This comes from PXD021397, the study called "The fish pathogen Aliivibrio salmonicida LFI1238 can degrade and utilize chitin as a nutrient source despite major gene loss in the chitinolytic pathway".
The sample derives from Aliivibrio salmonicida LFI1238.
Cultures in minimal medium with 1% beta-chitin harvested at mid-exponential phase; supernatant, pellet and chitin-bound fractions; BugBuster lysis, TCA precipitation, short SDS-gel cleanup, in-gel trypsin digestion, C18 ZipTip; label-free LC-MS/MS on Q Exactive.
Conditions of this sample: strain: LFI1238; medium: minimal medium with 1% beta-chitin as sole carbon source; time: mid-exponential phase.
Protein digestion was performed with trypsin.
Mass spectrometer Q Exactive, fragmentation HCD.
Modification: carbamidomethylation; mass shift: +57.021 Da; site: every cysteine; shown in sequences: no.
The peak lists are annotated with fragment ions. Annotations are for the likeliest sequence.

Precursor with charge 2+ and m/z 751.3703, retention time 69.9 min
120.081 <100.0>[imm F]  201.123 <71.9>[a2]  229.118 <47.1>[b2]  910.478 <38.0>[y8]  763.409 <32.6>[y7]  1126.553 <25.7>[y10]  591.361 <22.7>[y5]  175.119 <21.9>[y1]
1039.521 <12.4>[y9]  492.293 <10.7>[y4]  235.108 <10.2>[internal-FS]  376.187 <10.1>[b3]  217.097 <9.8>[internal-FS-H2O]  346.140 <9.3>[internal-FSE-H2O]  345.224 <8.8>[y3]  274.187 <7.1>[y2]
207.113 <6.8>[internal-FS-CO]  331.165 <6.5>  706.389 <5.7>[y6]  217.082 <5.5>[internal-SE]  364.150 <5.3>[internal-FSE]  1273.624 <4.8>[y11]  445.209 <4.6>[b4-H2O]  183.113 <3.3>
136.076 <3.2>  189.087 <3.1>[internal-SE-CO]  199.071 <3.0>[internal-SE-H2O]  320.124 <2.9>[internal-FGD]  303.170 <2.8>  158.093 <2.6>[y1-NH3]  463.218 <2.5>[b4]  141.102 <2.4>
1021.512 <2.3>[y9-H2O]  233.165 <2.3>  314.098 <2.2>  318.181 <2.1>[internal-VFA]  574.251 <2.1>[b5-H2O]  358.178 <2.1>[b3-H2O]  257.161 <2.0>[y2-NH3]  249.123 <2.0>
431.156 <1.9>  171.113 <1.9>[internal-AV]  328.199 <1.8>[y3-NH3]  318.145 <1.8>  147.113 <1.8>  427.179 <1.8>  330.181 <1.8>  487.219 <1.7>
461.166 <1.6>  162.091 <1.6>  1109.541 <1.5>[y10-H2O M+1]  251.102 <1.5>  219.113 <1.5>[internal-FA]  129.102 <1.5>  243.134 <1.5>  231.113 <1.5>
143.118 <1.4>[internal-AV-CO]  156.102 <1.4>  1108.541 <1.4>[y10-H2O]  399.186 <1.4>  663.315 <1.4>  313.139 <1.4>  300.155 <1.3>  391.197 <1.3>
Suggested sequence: DLFSEFGDVFAVR (almost certain, 99%)
Modified residues: none | Chemical formula: C70H100N16O21 | Cleavages seen: 11 of 12 | Source protein: RNA binding protein (VSAL_I2883, B6ENT0) | Position in protein: 90-102 | Protein's organism: Aliivibrio salmonicida | Neutral mass: 1500.726 Da | Order taken from the database: D1-L2